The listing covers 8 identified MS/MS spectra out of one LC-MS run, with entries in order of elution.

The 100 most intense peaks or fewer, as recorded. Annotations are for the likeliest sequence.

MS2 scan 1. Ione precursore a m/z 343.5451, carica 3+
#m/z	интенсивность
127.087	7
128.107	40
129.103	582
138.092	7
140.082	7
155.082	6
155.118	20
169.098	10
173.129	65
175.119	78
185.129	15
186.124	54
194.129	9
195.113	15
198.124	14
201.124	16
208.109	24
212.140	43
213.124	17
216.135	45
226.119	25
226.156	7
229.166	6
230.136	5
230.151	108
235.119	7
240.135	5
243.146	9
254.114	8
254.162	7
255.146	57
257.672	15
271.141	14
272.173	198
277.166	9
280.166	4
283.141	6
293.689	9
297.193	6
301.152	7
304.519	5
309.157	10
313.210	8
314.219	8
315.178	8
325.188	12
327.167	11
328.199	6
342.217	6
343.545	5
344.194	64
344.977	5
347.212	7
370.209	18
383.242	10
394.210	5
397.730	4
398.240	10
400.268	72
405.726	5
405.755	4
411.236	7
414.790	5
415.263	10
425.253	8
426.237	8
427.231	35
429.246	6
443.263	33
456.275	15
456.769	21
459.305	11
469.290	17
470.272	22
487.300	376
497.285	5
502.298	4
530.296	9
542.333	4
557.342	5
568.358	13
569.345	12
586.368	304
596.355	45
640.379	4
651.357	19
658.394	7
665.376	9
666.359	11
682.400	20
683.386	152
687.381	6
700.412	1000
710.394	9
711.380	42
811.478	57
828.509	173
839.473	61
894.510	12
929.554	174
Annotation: 175.12 y1, 272.17 y2, 400.27 y3, 487.30 y4, 586.37 y5, 293.69 y5++, 700.41 y6, 828.51 y7, 929.55 y8, 201.12 b2, 443.26 b4, 542.33 b5, 254.16 y2-H2O, 255.15 y2-NH3, 383.24 y3-NH3, 469.29 y4-H2O, 470.27 y4-NH3, 568.36 y5-H2O, 569.35 y5-NH3, 682.40 y6-H2O, 683.39 y6-NH3, 811.48 y7-NH3, 405.76 y7-H2O++, 456.28 y8-H2O++, 456.77 y8-NH3++, 425.25 b4-H2O, 426.24 b4-NH3, 173.13 a2, 343.55 precursor+++, 198.12 internal SK-H2O, 212.14 internal TK-H2O, 216.14 internal SK, 226.16 internal KP, 230.15 internal TK, 243.15 internal KN, 283.14 internal NVS-H2O, 301.15 internal NVS, 342.22 internal KNV, 344.19 internal TKN, 429.25 internal KNVS
Possible sequences:
  VTKNVSKPR (confident, 99%)
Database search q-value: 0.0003 | Species: Homo sapiens | Residues whose order the peaks leave open: none

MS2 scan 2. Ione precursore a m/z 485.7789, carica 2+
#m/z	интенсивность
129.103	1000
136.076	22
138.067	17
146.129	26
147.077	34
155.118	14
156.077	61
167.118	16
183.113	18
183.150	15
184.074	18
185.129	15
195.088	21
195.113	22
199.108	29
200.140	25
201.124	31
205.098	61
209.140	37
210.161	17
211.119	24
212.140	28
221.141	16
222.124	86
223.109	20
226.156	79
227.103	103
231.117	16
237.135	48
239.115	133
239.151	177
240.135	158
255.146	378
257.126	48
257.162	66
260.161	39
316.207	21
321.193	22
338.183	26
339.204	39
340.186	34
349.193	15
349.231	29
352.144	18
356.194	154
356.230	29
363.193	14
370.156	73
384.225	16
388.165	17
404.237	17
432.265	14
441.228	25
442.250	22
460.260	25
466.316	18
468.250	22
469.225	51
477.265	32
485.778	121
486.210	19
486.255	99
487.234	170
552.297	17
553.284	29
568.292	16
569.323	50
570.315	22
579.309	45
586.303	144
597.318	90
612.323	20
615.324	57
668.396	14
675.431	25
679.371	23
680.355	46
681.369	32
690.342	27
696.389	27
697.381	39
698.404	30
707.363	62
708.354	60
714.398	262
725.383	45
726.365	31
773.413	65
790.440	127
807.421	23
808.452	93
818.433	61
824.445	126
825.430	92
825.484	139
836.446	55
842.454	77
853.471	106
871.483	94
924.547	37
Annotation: 255.15 y2, 356.19 y3, 586.30 y5, 714.40 y6, 842.45 y7, 257.16 b2, 853.47 b7, 237.14 y2-H2O, 338.18 y3-H2O, 469.23 y4-H2O, 568.29 y5-H2O, 696.39 y6-H2O, 349.19 y6-NH3++, 824.45 y7-H2O, 825.43 y7-NH3, 239.15 b2-H2O, 240.14 b2-NH3, 466.32 b4-H2O, 698.40 b6-H2O, 836.45 b7-NH3, 825.48 a7, 477.27 precursor-NH3++, 485.78 precursor++, 352.14 internal MTH-H2O, 356.23 internal QKV, 370.16 internal MTH, 460.26 internal KVMT
Possible sequences:
  KQKVMTHV (confident, 99%)
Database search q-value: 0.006 | Species: Homo sapiens | Residues whose order the peaks leave open: V4-M5

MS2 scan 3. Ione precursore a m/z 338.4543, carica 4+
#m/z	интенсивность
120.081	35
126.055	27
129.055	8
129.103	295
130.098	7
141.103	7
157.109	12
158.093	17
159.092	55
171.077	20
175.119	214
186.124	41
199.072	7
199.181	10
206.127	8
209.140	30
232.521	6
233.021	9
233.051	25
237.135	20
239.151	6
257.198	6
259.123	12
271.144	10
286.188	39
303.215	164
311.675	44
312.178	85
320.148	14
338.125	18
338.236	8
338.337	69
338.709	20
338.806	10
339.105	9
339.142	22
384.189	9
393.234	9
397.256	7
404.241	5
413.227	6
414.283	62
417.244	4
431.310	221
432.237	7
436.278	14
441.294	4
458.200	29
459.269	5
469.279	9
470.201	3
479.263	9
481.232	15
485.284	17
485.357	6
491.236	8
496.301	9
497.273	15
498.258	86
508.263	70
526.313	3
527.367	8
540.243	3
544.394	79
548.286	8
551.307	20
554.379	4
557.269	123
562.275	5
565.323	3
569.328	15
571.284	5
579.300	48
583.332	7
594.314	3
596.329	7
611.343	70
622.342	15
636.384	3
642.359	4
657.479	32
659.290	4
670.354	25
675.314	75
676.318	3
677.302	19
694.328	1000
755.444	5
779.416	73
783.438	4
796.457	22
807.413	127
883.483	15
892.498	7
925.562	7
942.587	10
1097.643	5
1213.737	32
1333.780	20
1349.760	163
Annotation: 175.12 y1, 303.22 y2, 431.31 y3, 544.39 y4, 657.48 y5, 1213.74 y10, 237.14 b2, 393.23 b3, 508.26 b4, 579.30 b5, 694.33 b6, 807.41 b7, 157.11 y1-H2O, 158.09 y1-NH3, 286.19 y2-NH3, 414.28 y3-NH3, 527.37 y4-NH3, 1097.64 y9-NH3, 491.24 b4-NH3, 562.28 b5-NH3, 677.30 b6-NH3, 209.14 a2, 551.31 a5, 779.42 a7, 257.20 internal KK, 458.20 internal RDAD
Possible sequences:
  HVRDADLLKKR (confident, 99%)
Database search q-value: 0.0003 | Species: Homo sapiens | Residues whose order the peaks leave open: none

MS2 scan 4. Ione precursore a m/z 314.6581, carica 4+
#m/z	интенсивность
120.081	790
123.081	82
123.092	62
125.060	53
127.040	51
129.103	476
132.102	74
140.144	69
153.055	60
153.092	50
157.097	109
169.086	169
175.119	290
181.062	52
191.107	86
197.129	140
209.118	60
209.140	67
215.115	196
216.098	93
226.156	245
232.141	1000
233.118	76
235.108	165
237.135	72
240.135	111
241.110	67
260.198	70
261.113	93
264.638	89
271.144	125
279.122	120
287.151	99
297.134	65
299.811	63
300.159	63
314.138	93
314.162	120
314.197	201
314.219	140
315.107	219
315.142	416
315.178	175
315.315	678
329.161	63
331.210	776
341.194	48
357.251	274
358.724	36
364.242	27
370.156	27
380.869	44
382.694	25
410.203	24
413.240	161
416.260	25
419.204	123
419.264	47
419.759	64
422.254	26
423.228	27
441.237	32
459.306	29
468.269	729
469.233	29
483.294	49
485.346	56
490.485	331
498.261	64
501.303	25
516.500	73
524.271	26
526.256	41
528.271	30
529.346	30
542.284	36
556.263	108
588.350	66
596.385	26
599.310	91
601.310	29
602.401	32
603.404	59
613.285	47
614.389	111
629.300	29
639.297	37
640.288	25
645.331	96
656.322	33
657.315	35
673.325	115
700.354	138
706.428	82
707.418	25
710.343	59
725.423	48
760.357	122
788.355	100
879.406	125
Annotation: 175.12 y1, 232.14 y2, 331.21 y3, 468.27 y4, 599.31 y5, 300.16 y5++, 700.35 y6, 380.87 y9+++, 419.20 b3, 556.26 b4, 657.32 b5, 329.16 b5++, 788.36 b6, 215.12 y2-NH3, 410.20 y7-H2O++, 639.30 b5-H2O, 640.29 b5-NH3, 235.11 a2, 528.27 a4, 760.36 a6, 129.10 internal VG-CO, 157.10 internal VG, 209.14 internal HV-CO, 237.14 internal HV, 370.16 internal HTM, 441.24 internal FRH, 526.26 internal RHTM, 542.28 internal FRHT, 120.08 imm. F
Possible sequences:
  DFRHTMHVGR (confident, 99%)
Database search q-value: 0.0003 | Residues whose order the peaks leave open: F2-R3

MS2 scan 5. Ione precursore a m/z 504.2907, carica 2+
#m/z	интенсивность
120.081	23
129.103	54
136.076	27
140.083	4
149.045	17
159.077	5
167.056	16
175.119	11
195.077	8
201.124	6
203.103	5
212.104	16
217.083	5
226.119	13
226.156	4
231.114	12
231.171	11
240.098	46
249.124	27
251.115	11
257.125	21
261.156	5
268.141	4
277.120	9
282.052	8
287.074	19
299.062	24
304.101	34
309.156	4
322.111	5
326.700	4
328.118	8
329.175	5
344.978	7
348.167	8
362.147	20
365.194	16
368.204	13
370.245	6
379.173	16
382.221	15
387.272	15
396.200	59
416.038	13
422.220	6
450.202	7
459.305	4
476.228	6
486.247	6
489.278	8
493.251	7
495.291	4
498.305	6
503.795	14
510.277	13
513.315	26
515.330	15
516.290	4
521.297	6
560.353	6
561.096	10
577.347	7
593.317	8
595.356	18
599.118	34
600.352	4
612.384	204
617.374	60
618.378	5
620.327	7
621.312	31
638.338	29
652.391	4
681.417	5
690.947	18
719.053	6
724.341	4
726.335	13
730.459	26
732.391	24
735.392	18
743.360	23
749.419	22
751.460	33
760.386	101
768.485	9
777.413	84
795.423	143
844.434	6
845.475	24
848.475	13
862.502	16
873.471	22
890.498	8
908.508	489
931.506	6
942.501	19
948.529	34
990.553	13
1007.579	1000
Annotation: 231.17 y2, 387.27 y3, 515.33 y4, 612.38 y5, 768.49 y6, 240.10 b2, 396.20 b3, 493.25 b4, 621.31 b5, 777.41 b6, 890.50 b7, 370.25 y3-NH3, 498.31 y4-NH3, 595.36 y5-NH3, 751.46 y6-NH3, 379.17 b3-NH3, 476.23 b4-NH3, 760.39 b6-NH3, 873.47 b7-NH3, 212.10 a2, 368.20 a3, 593.32 a5, 749.42 a6, 862.50 a7, 495.29 precursor-H2O++, 1007.58 precursor, 382.22 internal QRP, 510.28 internal QRPQ
Possible sequences:
  [Gln->pyro-Glu]-QQRPQRLV (confident, 99%)
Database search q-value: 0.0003 | Species: Homo sapiens | Residues whose order the peaks leave open: Q1-Q2

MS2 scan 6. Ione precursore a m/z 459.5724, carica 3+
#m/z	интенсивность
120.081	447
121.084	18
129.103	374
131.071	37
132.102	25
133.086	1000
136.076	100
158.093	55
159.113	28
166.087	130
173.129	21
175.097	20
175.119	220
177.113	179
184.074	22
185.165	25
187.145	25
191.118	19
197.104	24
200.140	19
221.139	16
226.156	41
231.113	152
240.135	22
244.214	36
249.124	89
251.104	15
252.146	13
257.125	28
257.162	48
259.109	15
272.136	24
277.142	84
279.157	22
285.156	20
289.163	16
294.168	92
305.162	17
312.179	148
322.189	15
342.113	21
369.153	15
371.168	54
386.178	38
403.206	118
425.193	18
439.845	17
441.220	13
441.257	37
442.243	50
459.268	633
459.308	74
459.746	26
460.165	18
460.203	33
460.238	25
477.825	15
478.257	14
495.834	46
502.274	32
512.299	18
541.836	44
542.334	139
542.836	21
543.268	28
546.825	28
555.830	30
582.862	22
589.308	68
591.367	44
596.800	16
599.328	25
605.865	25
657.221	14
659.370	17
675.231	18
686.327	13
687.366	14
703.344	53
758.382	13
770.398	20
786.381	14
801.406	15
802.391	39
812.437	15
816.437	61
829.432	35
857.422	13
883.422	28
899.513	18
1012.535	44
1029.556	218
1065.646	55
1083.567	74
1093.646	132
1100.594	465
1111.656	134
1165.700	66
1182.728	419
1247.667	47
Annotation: 175.12 y1, 289.16 y2, 403.21 y3, 502.27 y4, 589.31 y5, 703.34 y6, 816.44 y7, 1029.56 y9, 1100.59 y10, 1247.67 y11, 158.09 y1-NH3, 272.14 y2-NH3, 386.18 y3-NH3, 686.33 y6-NH3, 478.26 y8-NH3++, 1012.54 y9-NH3, 1083.57 y10-NH3, 259.11 b2-H2O, 543.27 b5-H2O, 770.40 b7-H2O, 857.42 b8-H2O, 249.12 a2, 441.26 internal GRLN, 120.08 imm. F, 121.08 imm. F iso1
Possible sequences:
  EFAGRLNSVNNR (confident, 99%)
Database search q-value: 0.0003 | Species: Homo sapiens | Residues whose order the peaks leave open: G4-R5

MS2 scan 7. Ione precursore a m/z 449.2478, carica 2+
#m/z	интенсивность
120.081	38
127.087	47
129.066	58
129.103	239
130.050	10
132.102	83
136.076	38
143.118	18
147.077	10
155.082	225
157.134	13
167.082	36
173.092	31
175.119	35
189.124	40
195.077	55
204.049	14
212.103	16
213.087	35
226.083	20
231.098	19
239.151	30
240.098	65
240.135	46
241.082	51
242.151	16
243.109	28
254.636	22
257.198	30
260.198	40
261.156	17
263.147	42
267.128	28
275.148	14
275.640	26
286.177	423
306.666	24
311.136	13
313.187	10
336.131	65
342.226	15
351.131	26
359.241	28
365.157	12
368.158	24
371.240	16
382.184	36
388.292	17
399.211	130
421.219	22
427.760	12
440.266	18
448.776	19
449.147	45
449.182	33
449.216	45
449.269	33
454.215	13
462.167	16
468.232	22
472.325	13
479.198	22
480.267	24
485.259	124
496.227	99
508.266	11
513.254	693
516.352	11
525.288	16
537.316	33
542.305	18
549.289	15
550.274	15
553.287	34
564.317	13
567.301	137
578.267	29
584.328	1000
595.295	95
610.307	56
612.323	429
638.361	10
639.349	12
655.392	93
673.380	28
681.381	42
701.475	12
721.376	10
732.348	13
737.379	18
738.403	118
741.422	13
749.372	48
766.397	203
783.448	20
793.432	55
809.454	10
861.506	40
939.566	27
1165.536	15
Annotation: 132.10 y1, 189.12 y2, 286.18 y3, 655.39 y6, 783.45 y7, 243.11 b2, 399.21 b3, 513.25 b4, 612.32 b5, 306.67 b5++, 766.40 b7, 638.36 y6-NH3, 226.08 b2-NH3, 382.18 b3-NH3, 496.23 b4-NH3, 595.30 b5-NH3, 749.37 b7-NH3, 485.26 a4, 584.33 a5, 738.40 a7, 127.09 internal PG-CO, 155.08 internal PG
Possible sequences:
  NQRNVPGI (confident, 99%)
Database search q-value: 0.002 | Species: Homo sapiens | Residues whose order the peaks leave open: none

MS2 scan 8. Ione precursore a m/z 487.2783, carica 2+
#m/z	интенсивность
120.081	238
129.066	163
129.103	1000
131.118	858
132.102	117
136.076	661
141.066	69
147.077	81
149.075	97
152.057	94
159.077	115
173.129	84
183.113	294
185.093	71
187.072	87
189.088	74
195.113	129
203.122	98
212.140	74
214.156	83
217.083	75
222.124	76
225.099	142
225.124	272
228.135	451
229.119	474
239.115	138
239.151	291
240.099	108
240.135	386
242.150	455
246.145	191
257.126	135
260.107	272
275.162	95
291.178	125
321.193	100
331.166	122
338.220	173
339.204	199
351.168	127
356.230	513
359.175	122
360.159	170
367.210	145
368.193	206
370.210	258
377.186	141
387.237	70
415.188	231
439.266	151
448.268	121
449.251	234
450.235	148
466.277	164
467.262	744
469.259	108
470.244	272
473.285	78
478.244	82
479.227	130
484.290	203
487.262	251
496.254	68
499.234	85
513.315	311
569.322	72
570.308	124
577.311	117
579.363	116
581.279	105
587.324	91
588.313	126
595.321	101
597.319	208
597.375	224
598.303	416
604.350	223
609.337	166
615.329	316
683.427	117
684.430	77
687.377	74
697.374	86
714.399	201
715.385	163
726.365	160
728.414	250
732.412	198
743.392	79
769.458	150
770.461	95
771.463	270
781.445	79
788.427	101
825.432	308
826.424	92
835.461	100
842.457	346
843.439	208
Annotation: 246.15 y2, 377.19 y3, 604.35 y5, 732.41 y6, 242.15 b2, 370.21 b3, 597.38 b5, 728.41 b6, 228.14 y2-H2O, 229.12 y2-NH3, 359.18 y3-H2O, 360.16 y3-NH3, 587.32 y5-NH3, 715.39 y6-NH3, 843.44 y7-NH3, 225.12 b2-NH3, 579.36 b5-H2O, 214.16 a2
Possible sequences:
  IQQKVMQV (fairly confident, 95%)
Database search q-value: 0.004 | Species: Homo sapiens | Residues whose order the peaks leave open: I1-Q2, K4-V5, Q7-V8

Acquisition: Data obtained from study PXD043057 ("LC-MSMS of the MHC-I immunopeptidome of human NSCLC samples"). This one is from Homo sapiens. Recorded for this sample: material: lung tumor tissue; clinical group: non-small cell lung carcinoma; extract: MHC class I immunoprecipitation (W6/32), eluted peptides. No enzymatic digestion preceded the measurement of these peptides. Analysis was carried out on orbitrap.